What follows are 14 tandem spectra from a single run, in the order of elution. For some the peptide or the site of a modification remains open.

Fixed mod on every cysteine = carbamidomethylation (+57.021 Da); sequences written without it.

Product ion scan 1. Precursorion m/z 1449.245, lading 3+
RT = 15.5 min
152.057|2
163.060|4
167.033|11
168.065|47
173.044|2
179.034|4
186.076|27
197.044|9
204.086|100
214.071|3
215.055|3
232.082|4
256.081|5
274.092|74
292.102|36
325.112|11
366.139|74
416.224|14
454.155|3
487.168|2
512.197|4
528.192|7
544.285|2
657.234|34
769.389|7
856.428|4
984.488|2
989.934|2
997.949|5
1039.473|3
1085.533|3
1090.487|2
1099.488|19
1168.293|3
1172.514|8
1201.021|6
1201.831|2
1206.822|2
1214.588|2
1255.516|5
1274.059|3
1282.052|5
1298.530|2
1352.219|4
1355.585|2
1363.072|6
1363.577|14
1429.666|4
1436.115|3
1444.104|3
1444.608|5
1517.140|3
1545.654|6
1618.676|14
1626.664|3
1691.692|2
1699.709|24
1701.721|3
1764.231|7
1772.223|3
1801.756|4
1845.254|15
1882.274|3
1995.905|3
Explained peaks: oxonium HexNAc-2H2O = 168.07, oxonium HexNAc-H2O = 186.08, oxonium HexNAc = 204.09, oxonium NeuAc-H2O = 274.09, oxonium NeuAc = 292.10, oxonium HexHexNAc = 366.14, y4 = 416.22, oxonium HexHexNAcFuc = 512.20, oxonium Hex2HexNAc = 528.19, y5 = 544.29, oxonium HexHexNAcNeuAc = 657.23, y7 = 769.39, y8 = 856.43, y9 = 984.49, Y0 2+ = 997.95, y10 = 1085.53, Y1 2+ = 1099.49, Y1+Fuc 2+ = 1172.51, Y2 2+ = 1201.02, Y2+Fuc 2+ = 1274.06, Y3 2+ = 1282.05, Y4 2+ = 1363.07, Y4 2+ isotope = 1363.58, y13 = 1429.67, Y5 2+ = 1444.10, Y5 2+ isotope = 1444.61
Candidate peptides:
1. AQHN[Glycan:HexNAc4Hex5Fuc1NeuAc2]DSEQTQSPQQPGSR, 90%
Mods: an N-glycan of composition HexNAc4Hex5Fuc1NeuAc2 on N4
Calculated monoisotopic mass: 4344.7142 Da
Share of listed intensity explained: 73%

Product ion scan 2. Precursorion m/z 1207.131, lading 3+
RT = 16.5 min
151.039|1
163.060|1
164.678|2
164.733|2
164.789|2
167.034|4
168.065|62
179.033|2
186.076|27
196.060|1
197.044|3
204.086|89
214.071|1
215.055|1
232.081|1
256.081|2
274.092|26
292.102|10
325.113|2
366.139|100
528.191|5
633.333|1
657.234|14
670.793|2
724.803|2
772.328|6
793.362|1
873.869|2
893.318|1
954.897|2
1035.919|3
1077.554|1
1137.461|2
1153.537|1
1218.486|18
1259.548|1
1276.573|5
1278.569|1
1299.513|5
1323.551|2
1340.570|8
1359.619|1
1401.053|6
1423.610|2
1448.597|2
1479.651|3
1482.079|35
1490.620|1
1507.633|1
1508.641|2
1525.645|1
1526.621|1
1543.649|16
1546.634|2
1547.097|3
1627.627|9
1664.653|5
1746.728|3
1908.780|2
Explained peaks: nothing assigned
Candidate peptides: no peptide assigned

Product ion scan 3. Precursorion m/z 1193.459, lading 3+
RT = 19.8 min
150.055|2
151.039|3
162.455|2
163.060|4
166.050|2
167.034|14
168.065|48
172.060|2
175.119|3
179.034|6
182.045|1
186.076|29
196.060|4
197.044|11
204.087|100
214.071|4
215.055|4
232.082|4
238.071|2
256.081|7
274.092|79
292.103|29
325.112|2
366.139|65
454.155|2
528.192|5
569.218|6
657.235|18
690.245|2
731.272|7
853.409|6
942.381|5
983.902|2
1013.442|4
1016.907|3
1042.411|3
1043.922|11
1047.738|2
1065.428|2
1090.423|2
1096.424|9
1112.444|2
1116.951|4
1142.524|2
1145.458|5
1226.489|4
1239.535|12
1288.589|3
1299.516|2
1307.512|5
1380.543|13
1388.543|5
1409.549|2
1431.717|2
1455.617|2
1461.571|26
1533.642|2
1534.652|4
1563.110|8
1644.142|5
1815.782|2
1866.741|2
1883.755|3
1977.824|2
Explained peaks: oxonium HexNAc-2H2O = 168.07, y1 = 175.12, oxonium HexNAc-H2O = 186.08, oxonium HexNAc = 204.09, oxonium NeuAc-H2O = 274.09, oxonium NeuAc = 292.10, oxonium HexHexNAc = 366.14, oxonium Hex2HexNAc = 528.19, oxonium HexHexNAcNeuAc = 657.24, y7 = 853.41, Y0 2+ = 942.38, y8 = 1013.44, Y1 2+ = 1043.92, Y1+Fuc 2+ = 1116.95, Y2 2+ = 1145.46, Y3 2+ = 1226.49, y10 = 1239.54, Y4 2+ = 1307.51, Y5 2+ = 1388.54, y12 = 1455.62, Y0 = 1883.76
Candidate peptides:
1. GPN[Glycan:HexNAc3Hex4Fuc1NeuAc1]CSEPECPGNCHLR, 90%
Mods: an N-glycan of composition HexNAc3Hex4Fuc1NeuAc1 on N3
Calculated monoisotopic mass: 3577.3536 Da
Share of listed intensity explained: 70%

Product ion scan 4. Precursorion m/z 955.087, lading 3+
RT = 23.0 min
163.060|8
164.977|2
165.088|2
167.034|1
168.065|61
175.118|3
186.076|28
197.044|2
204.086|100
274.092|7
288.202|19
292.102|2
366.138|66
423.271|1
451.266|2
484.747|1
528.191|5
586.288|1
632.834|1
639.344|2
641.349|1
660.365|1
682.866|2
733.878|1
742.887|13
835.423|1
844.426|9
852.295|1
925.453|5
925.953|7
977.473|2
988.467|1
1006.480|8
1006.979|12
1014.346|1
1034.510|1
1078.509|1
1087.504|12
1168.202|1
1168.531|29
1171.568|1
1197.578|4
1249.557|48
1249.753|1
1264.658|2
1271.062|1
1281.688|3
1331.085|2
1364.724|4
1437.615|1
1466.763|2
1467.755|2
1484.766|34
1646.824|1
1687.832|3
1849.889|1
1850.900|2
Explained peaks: oxonium HexNAc-2H2O = 168.07, y1 = 175.12, oxonium HexNAc-H2O = 186.08, oxonium HexNAc = 204.09, y2 = 288.20, oxonium HexHexNAc = 366.14, a4 = 423.27, b4 = 451.27, y9 2+ = 484.75, oxonium Hex2HexNAc = 528.19, Y0 2+ = 641.35, y6 = 660.37, Y1 2+ = 742.89, Y2 2+ = 844.43, Y3 2+ = 925.45, Y3 2+ isotope = 925.95, b10-NH3 = 977.47, Y4 2+ = 1006.48, Y4 2+ isotope = 1006.98, Y5 2+ = 1087.50, Y0 = 1281.69, Y1 = 1484.77, Y2 = 1687.83, Y3 = 1849.89, Y3 isotope = 1850.90
Candidate peptides:
1. ITVHGNGSLDIR carrying about 1582 Da of N-glycan of unsettled composition, 90%

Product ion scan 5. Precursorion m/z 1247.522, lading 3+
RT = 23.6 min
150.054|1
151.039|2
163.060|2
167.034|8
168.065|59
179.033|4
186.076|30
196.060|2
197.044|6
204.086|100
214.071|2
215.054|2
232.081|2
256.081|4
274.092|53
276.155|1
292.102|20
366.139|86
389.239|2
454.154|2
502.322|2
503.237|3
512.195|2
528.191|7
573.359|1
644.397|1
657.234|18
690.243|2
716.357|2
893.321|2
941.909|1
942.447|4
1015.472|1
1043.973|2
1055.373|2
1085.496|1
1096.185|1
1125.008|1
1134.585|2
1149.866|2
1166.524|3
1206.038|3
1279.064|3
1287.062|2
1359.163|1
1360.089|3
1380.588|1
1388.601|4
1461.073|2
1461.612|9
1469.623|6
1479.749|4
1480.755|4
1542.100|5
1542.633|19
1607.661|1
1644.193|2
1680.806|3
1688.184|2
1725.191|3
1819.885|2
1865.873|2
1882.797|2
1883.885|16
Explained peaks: oxonium HexNAc-2H2O = 168.07, oxonium HexNAc-H2O = 186.08, oxonium HexNAc = 204.09, oxonium NeuAc-H2O = 274.09, y2 = 276.16, oxonium NeuAc = 292.10, oxonium HexHexNAc = 366.14, y3 = 389.24, y4 = 502.32, oxonium HexHexNAcFuc = 512.20, oxonium Hex2HexNAc = 528.19, y5 = 573.36, y6 = 644.40, oxonium HexHexNAcNeuAc = 657.23, Y1 2+ = 942.45, Y1+Fuc 2+ = 1015.47, Y3 2+ = 1125.01, y10 = 1134.59, Y4 2+ = 1206.04, Y5 2+ = 1287.06, Y0 = 1680.81, Y1 = 1883.89
Candidate peptides:
1. ETN[Glycan:HexNAc4Hex5Fuc1NeuAc1]TTSQM[Oxidation]QAALLEK, 90%
Mods: an N-glycan of composition HexNAc4Hex5Fuc1NeuAc1 on N3 and oxidation on M8
Calculated monoisotopic mass: 3739.5386 Da
Share of listed intensity explained: 76%

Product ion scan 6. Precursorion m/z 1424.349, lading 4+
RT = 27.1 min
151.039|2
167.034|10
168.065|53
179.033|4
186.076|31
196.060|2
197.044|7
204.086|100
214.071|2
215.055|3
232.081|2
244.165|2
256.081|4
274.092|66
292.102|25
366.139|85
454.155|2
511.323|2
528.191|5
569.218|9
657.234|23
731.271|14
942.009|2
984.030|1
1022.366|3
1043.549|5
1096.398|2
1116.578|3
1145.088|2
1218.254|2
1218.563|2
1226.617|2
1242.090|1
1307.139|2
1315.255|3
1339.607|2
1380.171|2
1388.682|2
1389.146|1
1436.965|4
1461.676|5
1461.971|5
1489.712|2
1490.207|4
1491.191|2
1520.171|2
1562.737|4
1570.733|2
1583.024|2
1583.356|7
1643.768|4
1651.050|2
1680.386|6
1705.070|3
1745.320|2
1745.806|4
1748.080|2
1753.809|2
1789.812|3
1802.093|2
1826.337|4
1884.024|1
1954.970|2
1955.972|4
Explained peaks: nothing assigned
Candidate peptides: unknown

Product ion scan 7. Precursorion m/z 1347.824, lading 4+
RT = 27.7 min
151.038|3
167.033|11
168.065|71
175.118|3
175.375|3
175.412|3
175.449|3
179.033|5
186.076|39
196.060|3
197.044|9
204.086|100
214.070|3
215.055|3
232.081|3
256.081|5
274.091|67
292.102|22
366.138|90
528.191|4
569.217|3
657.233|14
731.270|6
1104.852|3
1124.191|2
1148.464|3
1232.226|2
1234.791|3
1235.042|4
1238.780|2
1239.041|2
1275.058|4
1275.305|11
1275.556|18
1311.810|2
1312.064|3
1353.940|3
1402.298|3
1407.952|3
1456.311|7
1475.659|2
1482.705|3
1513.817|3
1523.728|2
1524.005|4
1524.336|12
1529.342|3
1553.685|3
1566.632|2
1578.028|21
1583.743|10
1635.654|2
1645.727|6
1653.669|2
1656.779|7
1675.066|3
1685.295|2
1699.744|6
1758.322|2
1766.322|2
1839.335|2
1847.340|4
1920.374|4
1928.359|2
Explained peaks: nothing assigned
Candidate peptides: no reliable match

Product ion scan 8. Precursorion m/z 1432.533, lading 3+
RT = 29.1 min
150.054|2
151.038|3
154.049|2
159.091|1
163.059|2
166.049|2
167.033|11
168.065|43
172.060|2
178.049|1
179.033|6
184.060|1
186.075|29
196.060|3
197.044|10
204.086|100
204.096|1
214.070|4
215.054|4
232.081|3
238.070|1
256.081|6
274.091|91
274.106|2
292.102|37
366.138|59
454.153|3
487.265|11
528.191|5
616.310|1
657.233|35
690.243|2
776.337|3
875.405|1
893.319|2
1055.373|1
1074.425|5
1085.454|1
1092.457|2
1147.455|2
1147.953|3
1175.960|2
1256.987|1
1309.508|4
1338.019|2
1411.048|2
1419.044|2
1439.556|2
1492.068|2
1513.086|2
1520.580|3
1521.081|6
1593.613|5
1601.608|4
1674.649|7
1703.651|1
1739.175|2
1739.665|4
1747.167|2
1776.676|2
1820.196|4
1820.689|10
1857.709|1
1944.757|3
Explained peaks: Imm-W = 159.09, oxonium HexNAc-2H2O = 168.07, oxonium HexNAc-H2O = 186.08, oxonium HexNAc = 204.09, oxonium NeuAc-H2O = 274.09, oxonium NeuAc = 292.10, oxonium HexHexNAc = 366.14, y4 = 487.27, oxonium Hex2HexNAc = 528.19, y5 = 616.31, oxonium HexHexNAcNeuAc = 657.23, y6 = 776.34, y7 = 875.41, Y1 2+ = 1074.43, y9 = 1092.46, Y1+Fuc 2+ = 1147.46, Y1+Fuc 2+ isotope = 1147.95, Y2 2+ = 1175.96, Y3 2+ = 1256.99, y11 = 1309.51, Y4 2+ = 1338.02, Y5 2+ = 1419.04, Y0 = 1944.76
Candidate peptides:
1. GN[Glycan:HexNAc4Hex5Fuc1NeuAc2]FSTEGCGCVCEPGWK, 90%
Mods: an N-glycan of composition HexNAc4Hex5Fuc1NeuAc2 on N2
Calculated monoisotopic mass: 4294.5904 Da
Share of listed intensity explained: 77%

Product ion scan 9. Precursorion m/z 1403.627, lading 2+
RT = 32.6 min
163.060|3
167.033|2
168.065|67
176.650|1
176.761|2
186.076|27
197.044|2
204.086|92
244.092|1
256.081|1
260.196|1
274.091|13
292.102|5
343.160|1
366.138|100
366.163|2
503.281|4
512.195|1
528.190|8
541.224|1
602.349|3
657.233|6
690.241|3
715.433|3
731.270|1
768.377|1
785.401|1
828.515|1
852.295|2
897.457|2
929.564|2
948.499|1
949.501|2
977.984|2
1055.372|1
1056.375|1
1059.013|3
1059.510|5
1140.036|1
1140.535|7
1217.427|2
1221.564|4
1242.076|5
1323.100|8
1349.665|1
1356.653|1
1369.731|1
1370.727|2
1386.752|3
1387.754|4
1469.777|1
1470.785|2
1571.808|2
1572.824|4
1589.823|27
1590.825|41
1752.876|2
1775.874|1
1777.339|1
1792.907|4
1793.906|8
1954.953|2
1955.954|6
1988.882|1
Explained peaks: oxonium HexNAc-2H2O = 168.07, oxonium HexNAc-H2O = 186.08, oxonium HexNAc = 204.09, int NE = 244.09, y2 = 260.20, b3 = 343.16, oxonium HexHexNAc = 366.14, y4 = 503.28, oxonium Hex2HexNAc = 528.19, b5-H2O = 541.22, y5 = 602.35, y6 = 715.43, b7-NH3 = 768.38, b7 = 785.40, y7 = 828.52, y8 = 929.56, Y3 2+ = 977.98, Y4 2+ = 1059.01, Y4 2+ isotope = 1059.51, Y5 2+ = 1140.04, Y0 = 1386.75, Y0 isotope = 1387.75, Y1 = 1589.82, Y1 isotope = 1590.83, Y2 = 1792.91, Y2 isotope = 1793.91, Y3 = 1954.95
Candidate peptides:
1. EVNDTLLVNELK with an N-glycan of about 1419 Da, composition not settled, 90%

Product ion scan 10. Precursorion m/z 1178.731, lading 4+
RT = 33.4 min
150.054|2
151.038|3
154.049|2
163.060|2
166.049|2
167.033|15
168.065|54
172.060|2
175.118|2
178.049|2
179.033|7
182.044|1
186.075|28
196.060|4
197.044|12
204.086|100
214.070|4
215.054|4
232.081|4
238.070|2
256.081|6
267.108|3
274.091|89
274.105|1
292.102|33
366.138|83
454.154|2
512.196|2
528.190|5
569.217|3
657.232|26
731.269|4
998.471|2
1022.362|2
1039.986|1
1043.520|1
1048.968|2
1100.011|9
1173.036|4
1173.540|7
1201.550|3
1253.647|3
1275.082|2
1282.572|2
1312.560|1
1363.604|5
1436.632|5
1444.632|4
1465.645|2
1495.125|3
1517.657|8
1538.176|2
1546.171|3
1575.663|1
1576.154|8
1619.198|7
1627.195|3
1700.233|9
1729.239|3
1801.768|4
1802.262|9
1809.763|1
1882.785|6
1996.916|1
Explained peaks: oxonium HexNAc-2H2O = 168.07, y1 = 175.12, oxonium HexNAc-H2O = 186.08, oxonium HexNAc = 204.09, b2 = 267.11, oxonium NeuAc-H2O = 274.09, oxonium NeuAc = 292.10, oxonium HexHexNAc = 366.14, oxonium HexHexNAcFuc = 512.20, oxonium Hex2HexNAc = 528.19, oxonium HexHexNAcNeuAc = 657.23, Y0 2+ = 998.47, y8 = 1043.52, Y1 2+ = 1100.01, Y1+Fuc 2+ = 1173.04, Y1+Fuc 2+ isotope = 1173.54, Y2 2+ = 1201.55, y10 = 1253.65, Y3 2+ = 1282.57, Y4 2+ = 1363.60, Y5 2+ = 1444.63
Candidate peptides:
1. HEN[Glycan:HexNAc5Hex6Fuc1NeuAc2]TSSSPIQYEFSLTR, 90%
Mods: an N-glycan of composition HexNAc5Hex6Fuc1NeuAc2 on N3
Calculated monoisotopic mass: 4710.8959 Da
Share of listed intensity explained: 74%

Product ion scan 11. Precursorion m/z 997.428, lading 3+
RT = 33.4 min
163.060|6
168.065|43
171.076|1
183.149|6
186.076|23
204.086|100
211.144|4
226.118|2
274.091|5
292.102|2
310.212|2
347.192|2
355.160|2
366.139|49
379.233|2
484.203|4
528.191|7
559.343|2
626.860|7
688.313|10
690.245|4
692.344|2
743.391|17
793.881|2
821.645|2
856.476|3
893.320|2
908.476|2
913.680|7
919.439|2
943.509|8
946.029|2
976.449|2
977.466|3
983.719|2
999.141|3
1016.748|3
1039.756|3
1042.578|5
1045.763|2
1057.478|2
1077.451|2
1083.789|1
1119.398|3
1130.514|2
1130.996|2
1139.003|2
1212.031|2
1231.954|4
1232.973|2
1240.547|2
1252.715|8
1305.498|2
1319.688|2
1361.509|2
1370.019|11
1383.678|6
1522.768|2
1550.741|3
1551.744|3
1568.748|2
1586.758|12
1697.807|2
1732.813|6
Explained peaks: oxonium HexNAc-2H2O = 168.07, oxonium HexNAc-H2O = 186.08, oxonium HexNAc = 204.09, y3 = 347.19, oxonium HexHexNAc = 366.14, oxonium Hex2HexNAc = 528.19, y5 = 559.34, Y0 2+ = 692.34, y7-H2O = 743.39, Y1 2+ = 793.88, y8 = 908.48, Y3 2+ = 976.45, Y4 2+ = 1057.48, Y0 = 1383.68, Y1 = 1586.76, Y1+Fuc = 1732.81
Candidate peptides:
1. NM[Oxidation]TLFSDLVAEK plus an N-glycan near 1607 Da; its composition is open, 90%

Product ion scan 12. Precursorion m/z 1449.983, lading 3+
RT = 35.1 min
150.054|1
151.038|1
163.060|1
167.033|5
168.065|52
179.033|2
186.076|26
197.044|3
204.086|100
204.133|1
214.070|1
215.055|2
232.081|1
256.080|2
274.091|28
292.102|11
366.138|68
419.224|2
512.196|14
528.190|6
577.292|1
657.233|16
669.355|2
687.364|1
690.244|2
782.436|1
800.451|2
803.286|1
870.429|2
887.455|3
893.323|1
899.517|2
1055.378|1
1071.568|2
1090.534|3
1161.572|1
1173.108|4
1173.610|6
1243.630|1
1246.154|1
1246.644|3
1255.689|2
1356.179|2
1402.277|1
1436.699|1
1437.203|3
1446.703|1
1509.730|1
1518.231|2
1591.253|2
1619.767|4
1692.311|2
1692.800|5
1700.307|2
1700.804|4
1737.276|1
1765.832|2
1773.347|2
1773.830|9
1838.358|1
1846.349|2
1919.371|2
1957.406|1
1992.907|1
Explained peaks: oxonium HexNAc-2H2O = 168.07, oxonium HexNAc-H2O = 186.08, oxonium HexNAc = 204.09, y2 = 204.13, oxonium NeuAc-H2O = 274.09, oxonium NeuAc = 292.10, oxonium HexHexNAc = 366.14, y4 = 419.22, oxonium HexHexNAcFuc = 512.20, oxonium Hex2HexNAc = 528.19, y6 = 577.29, oxonium HexHexNAcNeuAc = 657.23, b7-H2O = 669.36, b7 = 687.36, b8-H2O = 782.44, b8 = 800.45, y9-NH3 = 870.43, y9 = 887.46, b9 = 899.52, b11 = 1071.57, Y1 2+ = 1173.11, Y1 2+ isotope = 1173.61, y13 = 1243.63, Y1+Fuc 2+ = 1246.15, b13 = 1255.69, Y4 2+ = 1436.70, Y4 2+ isotope = 1437.20
Candidate peptides:
1. SLTQGSLIVGDLAPVNGTSQGK with an N-glycan of about 2206 Da, composition not settled, 90%

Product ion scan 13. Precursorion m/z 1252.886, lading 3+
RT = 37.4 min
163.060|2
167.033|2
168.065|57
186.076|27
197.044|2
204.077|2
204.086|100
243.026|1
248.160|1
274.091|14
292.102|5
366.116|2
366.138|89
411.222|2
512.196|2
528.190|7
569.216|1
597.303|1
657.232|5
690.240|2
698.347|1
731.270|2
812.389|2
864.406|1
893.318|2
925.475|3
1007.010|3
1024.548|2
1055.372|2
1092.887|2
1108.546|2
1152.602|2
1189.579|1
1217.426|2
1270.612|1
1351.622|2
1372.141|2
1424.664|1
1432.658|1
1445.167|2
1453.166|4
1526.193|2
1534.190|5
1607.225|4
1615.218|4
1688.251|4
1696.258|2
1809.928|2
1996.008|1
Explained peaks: oxonium HexNAc-2H2O = 168.07, oxonium HexNAc-H2O = 186.08, oxonium HexNAc = 204.09, y2 = 248.16, oxonium HexHexNAc = 366.14, y3 = 411.22, oxonium Hex2HexNAc = 528.19, y4 = 597.30, y5 = 698.35, y6 = 812.39, y7 = 925.48, Y1 2+ = 1007.01, y8 = 1024.55, Y2 2+ = 1108.55, y9 = 1152.60, Y3 2+ = 1189.58, Y4 2+ = 1270.61, Y5 2+ = 1351.62, Y0 = 1809.93
Candidate peptides:
1. LNDTTLQVLNTWYTK carrying about 1947 Da of N-glycan of unsettled composition, 90%

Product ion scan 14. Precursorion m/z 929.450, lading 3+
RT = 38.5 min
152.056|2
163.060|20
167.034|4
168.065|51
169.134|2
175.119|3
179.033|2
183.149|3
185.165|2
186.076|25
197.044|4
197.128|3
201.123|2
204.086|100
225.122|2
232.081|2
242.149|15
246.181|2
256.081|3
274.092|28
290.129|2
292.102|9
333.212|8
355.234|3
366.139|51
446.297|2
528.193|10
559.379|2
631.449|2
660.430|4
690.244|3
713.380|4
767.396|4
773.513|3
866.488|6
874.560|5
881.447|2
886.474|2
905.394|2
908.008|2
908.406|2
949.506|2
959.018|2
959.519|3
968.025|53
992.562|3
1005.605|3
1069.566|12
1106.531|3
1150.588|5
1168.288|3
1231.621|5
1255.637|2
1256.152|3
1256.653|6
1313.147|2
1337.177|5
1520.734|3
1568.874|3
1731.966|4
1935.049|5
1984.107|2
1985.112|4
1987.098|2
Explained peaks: oxonium HexNAc-2H2O = 168.07, oxonium HexNAc-H2O = 186.08, int LS = 201.12, oxonium HexNAc = 204.09, b2-NH3 = 225.12, b2 = 242.15, y2 = 246.18, y3 = 333.21, b3 = 355.23, oxonium HexHexNAc = 366.14, y4 = 446.30, oxonium Hex2HexNAc = 528.19, y5 = 559.38, y6 = 660.43, Y2 3+ = 713.38, Y3 3+ = 767.40, y7 = 773.51, Y0 2+ = 866.49, y8 = 874.56, Y1 2+ = 968.03, y9 = 1005.61, Y2 2+ = 1069.57, Y3 2+ = 1150.59, Y4 2+ = 1231.62, Y0 = 1731.97, Y1 = 1935.05
Candidate peptides:
1. LQLSNGNMTLTLLSVK with an N-glycan of about 1054 Da, composition not settled, 90%

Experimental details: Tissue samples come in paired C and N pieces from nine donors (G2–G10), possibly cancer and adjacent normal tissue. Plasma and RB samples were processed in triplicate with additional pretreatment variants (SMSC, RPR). Protein digestion was performed with trypsin. Fragmentation technique: HCD.